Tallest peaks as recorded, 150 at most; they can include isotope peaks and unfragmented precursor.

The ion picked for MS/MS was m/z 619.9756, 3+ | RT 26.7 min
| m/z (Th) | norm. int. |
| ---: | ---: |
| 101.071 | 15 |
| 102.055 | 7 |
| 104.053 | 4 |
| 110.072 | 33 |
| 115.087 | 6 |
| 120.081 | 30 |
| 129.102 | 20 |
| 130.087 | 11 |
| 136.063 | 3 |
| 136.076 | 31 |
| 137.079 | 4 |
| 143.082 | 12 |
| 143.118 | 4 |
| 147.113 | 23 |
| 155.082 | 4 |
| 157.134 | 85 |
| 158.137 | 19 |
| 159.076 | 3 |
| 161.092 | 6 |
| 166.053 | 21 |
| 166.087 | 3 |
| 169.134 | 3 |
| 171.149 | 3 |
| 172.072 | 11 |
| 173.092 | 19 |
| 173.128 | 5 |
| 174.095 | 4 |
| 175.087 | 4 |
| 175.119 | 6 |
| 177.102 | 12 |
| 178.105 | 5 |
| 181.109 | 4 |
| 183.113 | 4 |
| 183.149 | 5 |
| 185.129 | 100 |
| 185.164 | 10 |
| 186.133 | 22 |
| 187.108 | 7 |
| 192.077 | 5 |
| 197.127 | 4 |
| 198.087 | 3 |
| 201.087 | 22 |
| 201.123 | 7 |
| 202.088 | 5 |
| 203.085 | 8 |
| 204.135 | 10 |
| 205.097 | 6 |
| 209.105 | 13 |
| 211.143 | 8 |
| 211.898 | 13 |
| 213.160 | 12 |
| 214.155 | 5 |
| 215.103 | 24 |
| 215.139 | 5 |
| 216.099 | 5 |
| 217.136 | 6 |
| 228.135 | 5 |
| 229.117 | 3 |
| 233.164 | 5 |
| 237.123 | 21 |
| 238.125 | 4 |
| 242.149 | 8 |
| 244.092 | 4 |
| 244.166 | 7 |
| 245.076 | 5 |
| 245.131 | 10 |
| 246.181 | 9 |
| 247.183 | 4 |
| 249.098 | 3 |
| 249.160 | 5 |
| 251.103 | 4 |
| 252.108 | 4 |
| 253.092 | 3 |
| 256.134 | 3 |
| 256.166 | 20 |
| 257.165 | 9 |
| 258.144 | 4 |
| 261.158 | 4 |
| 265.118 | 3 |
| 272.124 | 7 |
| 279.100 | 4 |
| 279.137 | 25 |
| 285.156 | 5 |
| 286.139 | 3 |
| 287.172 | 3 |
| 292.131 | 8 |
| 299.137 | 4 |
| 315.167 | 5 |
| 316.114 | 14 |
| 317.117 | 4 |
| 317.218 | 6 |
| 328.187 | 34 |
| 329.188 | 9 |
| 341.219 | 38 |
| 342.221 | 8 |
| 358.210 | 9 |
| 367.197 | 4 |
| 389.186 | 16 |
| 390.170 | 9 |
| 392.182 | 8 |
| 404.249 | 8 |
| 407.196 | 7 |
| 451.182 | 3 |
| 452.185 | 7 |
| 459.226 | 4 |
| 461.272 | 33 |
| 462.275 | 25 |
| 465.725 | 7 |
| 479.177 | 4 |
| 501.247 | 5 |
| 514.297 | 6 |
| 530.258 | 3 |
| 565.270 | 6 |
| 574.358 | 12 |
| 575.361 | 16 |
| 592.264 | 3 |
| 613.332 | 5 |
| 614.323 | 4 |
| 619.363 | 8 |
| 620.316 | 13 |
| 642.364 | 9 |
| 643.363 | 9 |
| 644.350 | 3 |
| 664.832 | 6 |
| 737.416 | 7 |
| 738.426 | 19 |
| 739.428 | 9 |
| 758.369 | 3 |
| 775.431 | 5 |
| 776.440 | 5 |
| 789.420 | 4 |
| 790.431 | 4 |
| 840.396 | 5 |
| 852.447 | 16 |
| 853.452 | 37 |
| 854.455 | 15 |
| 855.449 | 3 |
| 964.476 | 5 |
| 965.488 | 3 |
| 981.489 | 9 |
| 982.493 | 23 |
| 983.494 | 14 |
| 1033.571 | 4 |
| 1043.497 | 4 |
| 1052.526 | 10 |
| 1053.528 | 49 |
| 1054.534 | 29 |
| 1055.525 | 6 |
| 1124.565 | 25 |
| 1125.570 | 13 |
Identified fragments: y1 +K at 147.113; y2 +G at 204.135; y3 +Y at 367.197; y4 +Y at 530.258; y6 +LD at 758.369; y9 +DAV at 1043.497; b2 +AH at 209.105; b4 +NE at 452.185; b5 +L at 565.270; b8^2+ +IHD at 465.725; b9^2+ +A at 501.247; b12^2+ +VLD at 664.832; y1-H2O at 129.102; y1-NH3 at 130.087; y2-NH3 at 187.108; a2 at 181.109; immonium E at 102.055; immonium H at 110.072; immonium Y at 136.076; immonium Y M+1 at 137.079
Candidate: AHNELIHDAVLDYYGK
ID confidence: strong
Elemental formula: C84H124N22O26
Precursor error: -0.4 ppm
Share of listed intensity explained: 13%
Backbone bonds with an ion: 11 of 15
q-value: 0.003
Protein match: Protein transport protein SEC13 (SEC13, Q04491)
Taxon: Saccharomyces cerevisiae

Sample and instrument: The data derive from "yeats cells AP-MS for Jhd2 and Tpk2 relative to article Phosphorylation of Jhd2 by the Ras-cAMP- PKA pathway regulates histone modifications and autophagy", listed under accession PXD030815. Taxonomy: Saccharomyces cerevisiae. Sample conditions: material: affinity-purified protein complexes from cell lysate; medium: YPD rich medium; time: grown to OD600 1.0; extract: anti-FLAG or IgG bead affinity purification, on-bead trypsin digest. Enzyme: trypsin. Fragment spectra were generated by HCD and measured on Q Exactive HF.